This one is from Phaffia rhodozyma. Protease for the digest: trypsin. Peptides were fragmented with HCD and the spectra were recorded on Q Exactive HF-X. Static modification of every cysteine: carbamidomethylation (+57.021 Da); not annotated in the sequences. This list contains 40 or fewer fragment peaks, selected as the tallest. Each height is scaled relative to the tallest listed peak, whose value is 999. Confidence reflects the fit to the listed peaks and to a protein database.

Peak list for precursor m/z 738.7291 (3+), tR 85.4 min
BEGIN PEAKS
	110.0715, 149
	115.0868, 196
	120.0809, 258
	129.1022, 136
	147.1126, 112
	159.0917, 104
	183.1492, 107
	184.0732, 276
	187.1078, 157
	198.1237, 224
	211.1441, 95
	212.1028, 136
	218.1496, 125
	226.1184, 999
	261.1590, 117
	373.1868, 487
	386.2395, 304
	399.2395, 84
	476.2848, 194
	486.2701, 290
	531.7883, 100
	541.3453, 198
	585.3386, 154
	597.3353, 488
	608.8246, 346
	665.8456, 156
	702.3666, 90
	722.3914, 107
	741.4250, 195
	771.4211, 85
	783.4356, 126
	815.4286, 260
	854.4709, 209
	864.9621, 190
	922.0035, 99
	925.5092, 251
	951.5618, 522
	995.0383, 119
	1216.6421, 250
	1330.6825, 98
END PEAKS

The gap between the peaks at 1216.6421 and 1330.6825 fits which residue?
The residue mass of asparagine (N) is 114.0429, which matches the gap of 114.0404.

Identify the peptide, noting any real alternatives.
* PQFLVWINPGHAASVPNPAAK | near certain

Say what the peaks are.
110.0715  Imm-H
120.0809  Imm-F
129.1022  y1-H2O
147.1126  y1
159.0917  Imm-W
187.1078  int. SV
198.1237  a2
212.1028  int. NP
218.1496  y2
226.1184  b2
261.1590  int. FL
373.1868  b3
386.2395  y4
399.2395  int. LVW
486.2701  b4
531.7883  y11++
585.3386  b5
597.3353  y6
608.8246  y13++
665.8456  y14++
722.3914  y15++
771.4211  b6
783.4356  y8
815.4286  y16++
854.4709  y9
864.9621  y17++
925.5092  y10
995.0383  y19++
1216.6421  y13
1330.6825  y14

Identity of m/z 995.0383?
The ion at m/z 995.0383 is y19++, corresponding to the last 19 residues (FLVWINPGHAASVPNPAAK), charge 2+.

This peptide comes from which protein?
Glycosyltransferase, DXD sugar-binding motif (A0A0F7SSD3), residues 418 to 438.

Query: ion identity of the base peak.
For m/z 226.1184, the assignment is b2: the first 2 residues (PQ), charge 1+.

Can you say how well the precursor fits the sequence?
The expected m/z is 738.7321, making the error -4.1 ppm.